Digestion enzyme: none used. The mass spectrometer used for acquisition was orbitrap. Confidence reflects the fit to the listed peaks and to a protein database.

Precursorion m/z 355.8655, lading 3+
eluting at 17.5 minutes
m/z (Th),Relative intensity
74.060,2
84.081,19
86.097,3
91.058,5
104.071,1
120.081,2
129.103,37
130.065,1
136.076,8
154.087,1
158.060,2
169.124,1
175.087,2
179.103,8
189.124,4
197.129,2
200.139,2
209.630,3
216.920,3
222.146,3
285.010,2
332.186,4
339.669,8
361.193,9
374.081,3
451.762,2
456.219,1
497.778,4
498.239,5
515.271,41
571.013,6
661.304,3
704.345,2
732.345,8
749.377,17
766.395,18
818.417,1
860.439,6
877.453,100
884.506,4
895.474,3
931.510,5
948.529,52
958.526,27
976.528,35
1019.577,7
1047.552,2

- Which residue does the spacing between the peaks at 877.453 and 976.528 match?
  A difference of 99.075 is observed; it matches valine (V), residue mass 99.068.

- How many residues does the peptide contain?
  It contains 9 residues.

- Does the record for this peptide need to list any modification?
  None to report.

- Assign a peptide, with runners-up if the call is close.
  RRSDYAKVA (confidence 0.99)

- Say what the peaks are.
  m/z 189.124: y2
m/z 515.271: b4
m/z 339.669: b5^2
m/z 749.377: b6
m/z 877.453: b7
m/z 976.528: b8
m/z 498.239: b4-NH3
m/z 661.304: b5-NH3
m/z 732.345: b6-NH3
m/z 860.439: b7-NH3
m/z 958.526: b8-H2O
m/z 200.139: int. AK
m/z 84.081: imm. K-NH3
m/z 136.076: imm. Y

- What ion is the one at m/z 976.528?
  The signal at m/z 976.528 is annotated b8: the first 8 residues (RRSDYAKV), charge 1+.